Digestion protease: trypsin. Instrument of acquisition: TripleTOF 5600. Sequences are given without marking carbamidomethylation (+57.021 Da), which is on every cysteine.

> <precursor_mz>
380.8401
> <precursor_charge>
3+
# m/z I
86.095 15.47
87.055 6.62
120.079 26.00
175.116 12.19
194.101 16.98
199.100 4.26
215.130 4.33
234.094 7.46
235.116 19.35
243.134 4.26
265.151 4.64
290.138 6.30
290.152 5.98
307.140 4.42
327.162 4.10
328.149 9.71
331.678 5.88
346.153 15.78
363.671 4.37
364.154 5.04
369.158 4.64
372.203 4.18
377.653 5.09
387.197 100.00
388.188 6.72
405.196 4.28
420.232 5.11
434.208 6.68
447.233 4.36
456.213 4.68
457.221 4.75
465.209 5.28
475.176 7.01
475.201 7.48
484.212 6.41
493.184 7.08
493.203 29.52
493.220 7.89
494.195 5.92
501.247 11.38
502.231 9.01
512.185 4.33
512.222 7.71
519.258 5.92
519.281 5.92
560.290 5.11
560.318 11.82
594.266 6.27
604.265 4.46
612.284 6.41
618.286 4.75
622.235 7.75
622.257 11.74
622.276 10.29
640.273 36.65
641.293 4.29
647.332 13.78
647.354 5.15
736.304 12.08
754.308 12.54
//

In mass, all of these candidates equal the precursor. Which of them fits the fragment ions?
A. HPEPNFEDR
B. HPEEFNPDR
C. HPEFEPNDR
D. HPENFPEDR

Candidate B.

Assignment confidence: very high
Annotated peaks:
387.197  y3
640.273  b5
493.203  b4
120.079  immonium F
235.116  b2
194.101  y3²⁺
346.153  b3-H2O
754.308  b6
175.116  y1
736.304  b6-H2O
622.257  b5-H2O
501.247  y4
502.231  y8²⁺
493.220  y8-H2O²⁺
475.201  b4-H2O
87.055  immonium N
484.212  y4-NH3
465.209  a4